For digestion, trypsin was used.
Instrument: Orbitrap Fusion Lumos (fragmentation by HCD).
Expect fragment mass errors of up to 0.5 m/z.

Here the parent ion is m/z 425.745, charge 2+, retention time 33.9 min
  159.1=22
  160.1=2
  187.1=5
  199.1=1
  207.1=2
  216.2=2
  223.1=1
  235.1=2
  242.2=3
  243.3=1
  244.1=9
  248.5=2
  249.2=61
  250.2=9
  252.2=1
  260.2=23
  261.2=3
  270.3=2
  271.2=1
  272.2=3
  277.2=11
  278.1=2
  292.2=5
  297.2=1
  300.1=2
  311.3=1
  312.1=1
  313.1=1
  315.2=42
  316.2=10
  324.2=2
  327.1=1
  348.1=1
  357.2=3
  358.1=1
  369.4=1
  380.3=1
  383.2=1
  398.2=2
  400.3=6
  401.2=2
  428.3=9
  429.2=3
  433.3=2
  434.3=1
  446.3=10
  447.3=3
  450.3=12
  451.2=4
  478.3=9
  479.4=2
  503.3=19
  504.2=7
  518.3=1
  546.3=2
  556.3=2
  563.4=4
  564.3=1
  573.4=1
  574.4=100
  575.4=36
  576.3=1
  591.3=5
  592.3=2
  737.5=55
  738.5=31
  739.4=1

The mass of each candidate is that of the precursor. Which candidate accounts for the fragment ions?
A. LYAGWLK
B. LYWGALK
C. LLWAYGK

LYAGWLK, labeled A. Matching b and y ions: 10 for A, 6 for B and 3 for C.

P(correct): 95%
Ion assignments:
260.2 y2
446.3 y3
503.3 y4
574.4 y5
737.5 y6
277.2 b2
591.3 b5
242.2 y2-18
428.3 y3-18
249.2 a2
563.4 a5
159.1 immonium W
429.2 y3-18 13C
447.3 y3 13C
504.2 y4 13C
575.4 y5 13C
592.3 b5 13C
738.5 y6 13C